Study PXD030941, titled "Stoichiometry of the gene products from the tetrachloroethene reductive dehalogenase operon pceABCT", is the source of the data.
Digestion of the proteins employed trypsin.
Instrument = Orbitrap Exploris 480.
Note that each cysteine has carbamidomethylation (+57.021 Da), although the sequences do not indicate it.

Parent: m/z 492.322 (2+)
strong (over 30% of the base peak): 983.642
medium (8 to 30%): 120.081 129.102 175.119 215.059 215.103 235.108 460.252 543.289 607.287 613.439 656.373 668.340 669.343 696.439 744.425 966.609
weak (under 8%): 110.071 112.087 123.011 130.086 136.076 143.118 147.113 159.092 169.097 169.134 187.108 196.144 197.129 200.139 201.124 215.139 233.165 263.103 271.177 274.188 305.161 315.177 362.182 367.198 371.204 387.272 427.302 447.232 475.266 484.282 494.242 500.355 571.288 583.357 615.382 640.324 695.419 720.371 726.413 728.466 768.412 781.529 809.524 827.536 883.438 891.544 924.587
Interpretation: RVDLVILR
Reliability: likely, 70%
Lower-ranked matches: RVDIVILR - long shot, 30%
I/L variants: identical fragment masses.
Neutral mass: 982.629 Da
Matched peaks (first sequence): 175.119 y1+ +R, 500.355 y4+ +VIL, 613.439 y5+ +L, 728.466 y6+ +D, 827.536 y7+ +V, 371.204 b3+ +RVD, 583.357 b5+ +LV, 696.439 b6+ +I, 809.524 b7+ +L, 271.177 y2-NH3+, 781.529 a7+, 983.642 precursor+, 112.087 imm(R-NH3)